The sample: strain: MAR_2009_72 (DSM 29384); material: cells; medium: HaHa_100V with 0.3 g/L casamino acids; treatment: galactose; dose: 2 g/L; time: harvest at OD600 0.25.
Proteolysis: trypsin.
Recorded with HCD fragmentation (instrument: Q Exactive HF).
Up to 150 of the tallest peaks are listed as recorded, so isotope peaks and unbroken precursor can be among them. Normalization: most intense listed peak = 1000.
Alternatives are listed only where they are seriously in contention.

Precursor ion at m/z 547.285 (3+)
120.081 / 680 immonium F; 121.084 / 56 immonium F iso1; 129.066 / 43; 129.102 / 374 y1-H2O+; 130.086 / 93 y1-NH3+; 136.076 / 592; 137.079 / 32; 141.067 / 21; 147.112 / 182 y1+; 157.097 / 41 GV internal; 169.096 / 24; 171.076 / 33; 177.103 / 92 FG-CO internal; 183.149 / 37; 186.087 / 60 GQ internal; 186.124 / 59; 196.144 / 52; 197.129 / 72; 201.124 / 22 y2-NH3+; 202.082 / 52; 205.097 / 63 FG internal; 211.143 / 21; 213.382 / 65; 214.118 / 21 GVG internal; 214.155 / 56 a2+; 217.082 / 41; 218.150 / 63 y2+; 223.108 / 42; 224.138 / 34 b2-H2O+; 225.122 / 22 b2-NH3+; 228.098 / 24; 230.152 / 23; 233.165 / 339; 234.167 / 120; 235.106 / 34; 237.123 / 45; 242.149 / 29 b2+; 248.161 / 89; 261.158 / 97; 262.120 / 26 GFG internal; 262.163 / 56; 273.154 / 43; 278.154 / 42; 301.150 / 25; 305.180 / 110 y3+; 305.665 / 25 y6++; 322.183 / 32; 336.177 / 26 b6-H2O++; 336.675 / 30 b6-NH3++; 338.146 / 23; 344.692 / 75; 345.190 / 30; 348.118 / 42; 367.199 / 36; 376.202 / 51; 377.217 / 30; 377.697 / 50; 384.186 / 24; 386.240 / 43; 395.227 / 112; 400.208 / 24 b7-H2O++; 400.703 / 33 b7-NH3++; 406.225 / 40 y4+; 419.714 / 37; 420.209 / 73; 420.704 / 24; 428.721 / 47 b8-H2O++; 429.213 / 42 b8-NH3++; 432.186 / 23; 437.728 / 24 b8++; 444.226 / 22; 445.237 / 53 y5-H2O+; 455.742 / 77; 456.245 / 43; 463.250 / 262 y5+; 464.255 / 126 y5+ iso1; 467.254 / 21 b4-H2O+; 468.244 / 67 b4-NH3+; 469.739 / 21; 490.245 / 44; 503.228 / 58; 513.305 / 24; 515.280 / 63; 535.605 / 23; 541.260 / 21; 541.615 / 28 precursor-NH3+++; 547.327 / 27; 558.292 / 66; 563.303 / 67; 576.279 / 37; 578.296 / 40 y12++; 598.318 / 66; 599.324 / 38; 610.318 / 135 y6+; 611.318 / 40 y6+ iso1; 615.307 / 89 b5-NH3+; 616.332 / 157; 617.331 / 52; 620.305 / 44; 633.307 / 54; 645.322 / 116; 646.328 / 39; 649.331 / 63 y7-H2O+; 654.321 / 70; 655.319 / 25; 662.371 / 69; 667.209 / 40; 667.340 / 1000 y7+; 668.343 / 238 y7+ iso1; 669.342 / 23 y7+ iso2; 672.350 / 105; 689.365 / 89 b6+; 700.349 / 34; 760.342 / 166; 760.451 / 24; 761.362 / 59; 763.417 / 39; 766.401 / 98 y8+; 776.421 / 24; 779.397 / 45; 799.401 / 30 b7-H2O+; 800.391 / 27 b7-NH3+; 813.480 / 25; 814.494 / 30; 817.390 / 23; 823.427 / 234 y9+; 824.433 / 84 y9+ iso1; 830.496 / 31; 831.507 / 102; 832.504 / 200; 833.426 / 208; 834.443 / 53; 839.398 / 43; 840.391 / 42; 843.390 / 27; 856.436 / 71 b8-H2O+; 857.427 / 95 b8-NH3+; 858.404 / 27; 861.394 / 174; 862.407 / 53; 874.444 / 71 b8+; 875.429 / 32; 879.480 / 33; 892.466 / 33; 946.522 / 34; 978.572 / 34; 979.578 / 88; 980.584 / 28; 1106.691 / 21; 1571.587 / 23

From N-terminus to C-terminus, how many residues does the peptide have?
The peptide is 16 residues long.

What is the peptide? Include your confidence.
QLKDFGQGVGFGTSAK
Confidence: confident, 99%

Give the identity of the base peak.
It is y7+ at m/z 667.340: the last 7 residues (GFGTSAK), charge 1+.